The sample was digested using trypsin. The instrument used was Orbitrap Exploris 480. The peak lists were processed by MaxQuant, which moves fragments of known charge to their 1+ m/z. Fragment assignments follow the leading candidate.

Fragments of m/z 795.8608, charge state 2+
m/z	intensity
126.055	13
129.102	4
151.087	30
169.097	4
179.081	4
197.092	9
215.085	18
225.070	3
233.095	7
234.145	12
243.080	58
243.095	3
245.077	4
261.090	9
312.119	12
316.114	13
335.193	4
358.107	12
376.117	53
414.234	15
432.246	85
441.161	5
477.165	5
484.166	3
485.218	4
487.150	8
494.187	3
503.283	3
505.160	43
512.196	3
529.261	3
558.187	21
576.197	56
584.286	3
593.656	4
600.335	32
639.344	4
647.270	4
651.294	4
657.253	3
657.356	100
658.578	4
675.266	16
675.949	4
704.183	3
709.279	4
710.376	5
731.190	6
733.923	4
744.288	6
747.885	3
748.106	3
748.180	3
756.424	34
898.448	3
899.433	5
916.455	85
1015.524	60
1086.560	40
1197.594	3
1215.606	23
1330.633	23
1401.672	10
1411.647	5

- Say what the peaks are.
  129.10 = y1-H2O; 169.10 = int. PA; 197.09 = b2-CH4SO; 233.10 = a2; 234.15 = y2; 243.08 = b2-H2O; 245.08 = int. DE; 261.09 = b2; 312.12 = b3-CH4SO; 316.11 = int. ADE; 335.19 = y3; 358.11 = b3-H2O; 376.12 = b3; 414.23 = y4-H2O; 432.25 = y4; 441.16 = b4-CH4SO; 477.17 = a4; 487.15 = b4-H2O; 503.28 = y5; 505.16 = b4; 512.20 = b5-CH4SO; 558.19 = b5-H2O; 576.20 = b5; 600.34 = y6; 639.34 = y7-H2O; 647.27 = a6; 657.25 = b6-H2O; 657.36 = y7; 675.27 = b6; 756.42 = y8; 898.45 = y9-H2O; 899.43 = y9-NH3; 916.46 = y9; 1015.52 = y10; 1086.56 = y11; 1197.59 = y12-H2O; 1215.61 = y12; 1330.63 = y13; 1401.67 = y14

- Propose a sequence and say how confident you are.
  [+42.0106]-M[+15.9949]ADEAVC[+57.0215]VGPAPTSK
P(correct): 90%

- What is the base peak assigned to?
  What appears at m/z 657.356 is y7, namely the last 7 residues (GPAPTSK), charge 1+.

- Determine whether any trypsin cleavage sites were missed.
  Zero.